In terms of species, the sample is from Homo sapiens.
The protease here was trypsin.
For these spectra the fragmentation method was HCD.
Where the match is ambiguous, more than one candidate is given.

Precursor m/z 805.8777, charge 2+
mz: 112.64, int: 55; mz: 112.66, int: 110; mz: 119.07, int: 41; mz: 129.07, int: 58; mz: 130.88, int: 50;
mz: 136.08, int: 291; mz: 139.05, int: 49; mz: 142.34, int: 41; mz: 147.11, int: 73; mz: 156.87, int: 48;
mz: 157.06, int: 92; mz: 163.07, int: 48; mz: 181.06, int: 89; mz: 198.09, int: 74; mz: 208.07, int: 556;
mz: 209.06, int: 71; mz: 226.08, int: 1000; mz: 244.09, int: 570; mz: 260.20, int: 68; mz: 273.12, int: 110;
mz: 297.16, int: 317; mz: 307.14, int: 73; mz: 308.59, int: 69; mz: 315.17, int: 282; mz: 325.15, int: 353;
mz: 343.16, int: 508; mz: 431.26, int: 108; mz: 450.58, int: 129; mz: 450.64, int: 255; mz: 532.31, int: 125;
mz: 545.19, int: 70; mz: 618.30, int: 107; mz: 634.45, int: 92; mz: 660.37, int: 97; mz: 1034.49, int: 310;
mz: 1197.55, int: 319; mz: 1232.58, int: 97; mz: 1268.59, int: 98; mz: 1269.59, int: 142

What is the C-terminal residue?
K (lysine).

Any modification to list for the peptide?
Reportable modification: yes; acetylation on the N-terminus.

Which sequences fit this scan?
  [+42.0106]-NSVAYMDQQTGNLK 99%

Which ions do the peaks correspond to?
129.07 a1 | 136.08 Imm-Y | 147.11 y1 | 157.06 b1 | 226.08 b2-H2O | 244.09 b2 | 260.20 y2 | 273.12 internal TGN | 315.17 a3 | 325.15 b3-H2O | 343.16 b3 | 431.26 y4 | 532.31 y5 | 660.37 y6 | 1034.49 y9 | 1197.55 y10 | 1268.59 y11 | 1269.59 y11 isotope

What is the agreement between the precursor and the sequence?
Calc. m/z 805.8776, error +0.1 ppm.